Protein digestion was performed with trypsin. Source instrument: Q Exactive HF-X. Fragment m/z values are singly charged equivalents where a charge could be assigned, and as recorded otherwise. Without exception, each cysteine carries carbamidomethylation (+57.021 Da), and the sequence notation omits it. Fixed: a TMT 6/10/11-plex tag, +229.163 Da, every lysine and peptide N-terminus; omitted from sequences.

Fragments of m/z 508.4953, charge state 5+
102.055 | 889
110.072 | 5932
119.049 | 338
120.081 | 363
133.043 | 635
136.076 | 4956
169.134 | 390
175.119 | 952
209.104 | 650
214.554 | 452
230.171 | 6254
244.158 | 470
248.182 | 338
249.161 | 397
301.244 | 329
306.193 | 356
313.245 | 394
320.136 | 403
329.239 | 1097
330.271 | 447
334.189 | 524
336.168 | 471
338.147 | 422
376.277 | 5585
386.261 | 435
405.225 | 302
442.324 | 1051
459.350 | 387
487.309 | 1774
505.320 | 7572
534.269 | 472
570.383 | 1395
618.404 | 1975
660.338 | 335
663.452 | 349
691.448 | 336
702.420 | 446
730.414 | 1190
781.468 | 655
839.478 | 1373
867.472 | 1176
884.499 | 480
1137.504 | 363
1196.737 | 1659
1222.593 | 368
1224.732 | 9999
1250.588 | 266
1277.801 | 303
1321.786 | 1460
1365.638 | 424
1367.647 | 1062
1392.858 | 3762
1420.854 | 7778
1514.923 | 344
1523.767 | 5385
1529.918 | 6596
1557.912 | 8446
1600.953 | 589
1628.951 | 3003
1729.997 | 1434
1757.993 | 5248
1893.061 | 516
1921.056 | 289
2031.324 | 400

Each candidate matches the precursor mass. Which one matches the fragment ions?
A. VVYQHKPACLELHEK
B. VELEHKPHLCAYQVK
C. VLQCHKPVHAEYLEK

Candidate C. Compare the matched b and y ions: 4 for A, 2 for B and 16 for C.

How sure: 99%
Peak identities: 102.055 (immonium E), 110.072 (immonium H), 133.043 (immonium C(cam)), 136.076 (immonium Y), 209.104 (HA internal), 230.171 (cleaved tag), 244.158 (y2-H2O 2+), 301.244 (a1), 320.136 (HAE-H2O internal), 329.239 (b1), 334.189 (PVH internal), 338.147 (HAE internal), 376.277 (y1), 405.225 (PVHA internal), 442.324 (b2), 487.309 (y2-H2O), 505.320 (y2), 534.269 (PVHAE internal), 570.383 (b3), 618.404 (y3), 691.448 (HKPV internal), 702.420 (b8-NH3 2+), 730.414 (b4), 781.468 (y4), 839.478 (a5), 867.472 (b5), 1196.737 (a6), 1224.732 (b6), 1321.786 (b7), 1392.858 (a8), 1420.854 (b8), 1529.918 (a9), 1557.912 (b9), 1600.953 (a10), 1628.951 (b10), 1729.997 (a11), 1757.993 (b11), 1893.061 (a12), 1921.056 (b12)